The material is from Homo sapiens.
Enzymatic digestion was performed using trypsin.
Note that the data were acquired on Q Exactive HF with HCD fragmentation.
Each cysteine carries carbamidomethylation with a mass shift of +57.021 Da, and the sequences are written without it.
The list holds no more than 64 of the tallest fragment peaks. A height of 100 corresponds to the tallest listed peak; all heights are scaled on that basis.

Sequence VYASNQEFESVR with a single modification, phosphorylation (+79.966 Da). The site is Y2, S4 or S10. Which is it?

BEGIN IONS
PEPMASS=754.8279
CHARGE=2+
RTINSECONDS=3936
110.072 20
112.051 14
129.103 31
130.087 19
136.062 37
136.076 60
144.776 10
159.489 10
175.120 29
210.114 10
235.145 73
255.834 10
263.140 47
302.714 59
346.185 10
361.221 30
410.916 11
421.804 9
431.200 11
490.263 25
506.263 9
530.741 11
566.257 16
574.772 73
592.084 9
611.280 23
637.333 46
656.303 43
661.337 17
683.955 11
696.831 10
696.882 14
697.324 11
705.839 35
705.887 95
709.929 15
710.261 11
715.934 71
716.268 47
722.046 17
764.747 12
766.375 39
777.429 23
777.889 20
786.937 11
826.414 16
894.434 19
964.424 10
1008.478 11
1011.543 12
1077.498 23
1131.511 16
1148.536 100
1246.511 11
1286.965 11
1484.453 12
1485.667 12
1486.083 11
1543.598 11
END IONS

The site is S4, and the peptide is written VYAS[+79.9663]NQEFESVR. A fit to b2 at 263.140 and y10 at 1246.511 is obtained with S4 and not with Y2. The modification must be on S4, not on S10, to fit y3 at 361.221, y5 at 637.333 and y6 at 766.375.

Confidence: 99%
Fragment ions: 175.120 is y1 +R; 361.221 is y3 +SV; 490.263 is y4 +E; 637.333 is y5 +F; 766.375 is y6 +E; 894.434 is y7 +Q; 1008.478 is y8 +N; 1246.511 is y10 +AS[+79.9663]; 263.140 is b2 +VY; 1077.498 is y9-H3PO4; 1148.536 is y10-H3PO4; 574.772 is y10-H3PO4++; 656.303 is y11-H3PO4++; 235.145 is a2; 705.839 is precursor-H3PO4++; 136.076 is Imm-Y